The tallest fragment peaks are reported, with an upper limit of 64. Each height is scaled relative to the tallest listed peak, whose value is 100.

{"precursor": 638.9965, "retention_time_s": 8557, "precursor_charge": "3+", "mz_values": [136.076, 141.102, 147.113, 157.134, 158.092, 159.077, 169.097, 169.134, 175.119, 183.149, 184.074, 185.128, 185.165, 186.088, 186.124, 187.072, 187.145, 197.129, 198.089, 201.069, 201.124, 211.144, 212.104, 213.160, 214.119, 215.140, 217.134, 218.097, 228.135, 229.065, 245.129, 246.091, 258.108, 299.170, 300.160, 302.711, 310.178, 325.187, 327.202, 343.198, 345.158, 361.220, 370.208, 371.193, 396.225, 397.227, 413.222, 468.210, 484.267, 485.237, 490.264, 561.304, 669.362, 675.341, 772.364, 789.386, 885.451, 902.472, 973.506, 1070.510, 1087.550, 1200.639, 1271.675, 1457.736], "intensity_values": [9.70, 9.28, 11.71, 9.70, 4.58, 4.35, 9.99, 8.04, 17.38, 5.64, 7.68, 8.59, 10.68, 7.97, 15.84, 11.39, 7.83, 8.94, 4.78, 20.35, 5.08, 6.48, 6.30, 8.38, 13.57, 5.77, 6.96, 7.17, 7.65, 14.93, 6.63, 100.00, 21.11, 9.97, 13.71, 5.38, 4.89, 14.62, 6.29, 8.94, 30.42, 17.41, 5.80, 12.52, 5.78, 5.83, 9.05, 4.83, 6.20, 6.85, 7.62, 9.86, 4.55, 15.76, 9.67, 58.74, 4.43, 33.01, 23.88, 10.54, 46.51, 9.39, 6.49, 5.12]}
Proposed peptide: MNVLADALNAINNAEK(cm)R
ID confidence: 75%
Peak identities: 175.119 = y1 +R, 361.220 = y2 +K(cm), 490.264 = y3 +E, 561.304 = y4 +A, 675.341 = y5 +N, 789.386 = y6 +N, 902.472 = y7 +I, 973.506 = y8 +A, 1087.550 = y9 +N, 1200.639 = y10 +L, 1271.675 = y11 +A, 1457.736 = y13 +AD, 246.091 = b2 +MN, 345.158 = b3 +V, 158.092 = y1-NH3, 772.364 = y6-NH3, 885.451 = y7-NH3, 229.065 = b2-NH3, 218.097 = a2, 157.134 = int LA-CO, 159.077 = int AD-CO, 185.128 = int LA, 185.165 = int VL-CO, 186.088 = int NA, 186.124 = int NV-CO, 187.072 = int AD, 213.160 = int VL, 214.119 = int NV, 228.135 = int LN, 258.108 = int ADA, 299.170 = int ALN, 327.202 = int NVL, 370.208 = int ALNA, 371.193 = int LADA

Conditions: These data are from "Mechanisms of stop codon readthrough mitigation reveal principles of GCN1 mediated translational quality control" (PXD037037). Organisms in this study: Caenorhabditis elegans and Homo sapiens. The peptides result from digestion with trypsin. Fragment spectra were generated by HCD and measured on Q Exactive HF.